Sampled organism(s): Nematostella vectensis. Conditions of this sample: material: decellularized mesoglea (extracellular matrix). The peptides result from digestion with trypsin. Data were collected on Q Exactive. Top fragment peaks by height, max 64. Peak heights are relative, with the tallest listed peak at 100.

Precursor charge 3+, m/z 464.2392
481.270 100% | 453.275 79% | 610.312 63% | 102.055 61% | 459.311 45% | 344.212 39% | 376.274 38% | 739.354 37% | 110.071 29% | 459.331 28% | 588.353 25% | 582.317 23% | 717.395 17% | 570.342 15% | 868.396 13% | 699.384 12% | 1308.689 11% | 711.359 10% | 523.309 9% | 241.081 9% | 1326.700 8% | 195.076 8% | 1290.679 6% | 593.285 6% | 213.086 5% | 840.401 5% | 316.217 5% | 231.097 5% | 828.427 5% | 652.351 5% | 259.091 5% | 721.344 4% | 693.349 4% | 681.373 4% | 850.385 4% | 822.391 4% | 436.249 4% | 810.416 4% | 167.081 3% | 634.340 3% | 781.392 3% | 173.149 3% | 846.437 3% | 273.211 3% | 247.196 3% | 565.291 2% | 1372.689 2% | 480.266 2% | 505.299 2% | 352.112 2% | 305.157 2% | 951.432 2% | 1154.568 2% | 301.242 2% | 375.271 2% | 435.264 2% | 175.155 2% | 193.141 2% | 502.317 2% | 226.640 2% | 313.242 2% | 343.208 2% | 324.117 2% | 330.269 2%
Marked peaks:
m/z 102.055: Imm-E
m/z 110.071: Imm-H
m/z 231.097: int. EE-CO
m/z 241.081: int. EE-H2O
m/z 259.091: int. EE
m/z 316.217: a1
m/z 344.212: b1
m/z 376.274: y1
m/z 453.275: a2
m/z 459.311: y2-CH4SO
m/z 481.270: b2
m/z 505.299: y2-H2O
m/z 523.309: y2
m/z 582.317: a3
m/z 588.353: y3-CH4SO
m/z 593.285: b3-NH3
m/z 610.312: b3
m/z 634.340: y3-H2O
m/z 652.351: y3
m/z 711.359: a4
m/z 717.395: y4-CH4SO
m/z 721.344: b4-H2O
m/z 739.354: b4
m/z 781.392: y4
m/z 840.401: a5
m/z 846.437: y5-CH4SO
m/z 850.385: b5-H2O
m/z 868.396: b5
m/z 951.432: b6-CH4SO
Ranked matches: {"(tmt)-NHEEEM(ox)K(tmt)": "99%"}
Elemental formula: C52[13C]8H97N13[15N]2O20S
Calculated monoisotopic mass: 1389.6964 Da
Explained intensity: 80%
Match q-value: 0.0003
Species: Homo sapiens
Order not shown by the fragments: none